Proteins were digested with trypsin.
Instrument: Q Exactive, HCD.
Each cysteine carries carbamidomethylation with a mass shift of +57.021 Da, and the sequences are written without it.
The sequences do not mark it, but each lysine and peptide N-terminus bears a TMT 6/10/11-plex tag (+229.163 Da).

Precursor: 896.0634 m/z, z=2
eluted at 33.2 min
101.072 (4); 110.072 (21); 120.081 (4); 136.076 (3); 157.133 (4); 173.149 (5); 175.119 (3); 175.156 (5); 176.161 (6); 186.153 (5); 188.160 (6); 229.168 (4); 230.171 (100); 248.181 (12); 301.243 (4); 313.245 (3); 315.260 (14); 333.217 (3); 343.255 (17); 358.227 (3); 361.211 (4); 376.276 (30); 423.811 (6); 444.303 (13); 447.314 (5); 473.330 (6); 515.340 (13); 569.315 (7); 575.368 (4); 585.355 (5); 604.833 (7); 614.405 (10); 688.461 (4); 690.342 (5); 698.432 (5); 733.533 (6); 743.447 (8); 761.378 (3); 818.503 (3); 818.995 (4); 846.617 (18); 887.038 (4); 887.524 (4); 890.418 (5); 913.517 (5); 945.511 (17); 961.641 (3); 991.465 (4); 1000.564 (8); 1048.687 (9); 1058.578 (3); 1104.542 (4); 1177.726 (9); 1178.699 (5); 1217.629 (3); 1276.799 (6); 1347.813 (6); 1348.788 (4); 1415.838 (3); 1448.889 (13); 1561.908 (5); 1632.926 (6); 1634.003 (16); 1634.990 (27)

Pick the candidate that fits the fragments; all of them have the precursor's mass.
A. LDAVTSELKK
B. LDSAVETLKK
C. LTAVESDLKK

Answer: C, LTAVESDLKK. Number of matched b and y ions: 8 for A, 8 for B and 17 for C.

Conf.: confident
Matched peaks: 230.171 = cleaved tag, 315.260 = a(1), 343.255 = b(1), 376.276 = y(1), 444.303 = b(2), 515.340 = b(3), 614.405 = b(4), 733.533 = y(2), 743.447 = b(5), 846.617 = y(3), 945.511 = b(7), 961.641 = y(4), 1048.687 = y(5), 1058.578 = b(8), 1177.726 = y(6), 1276.799 = y(7), 1347.813 = y(8), 1415.838 = b(9), 1448.889 = y(9)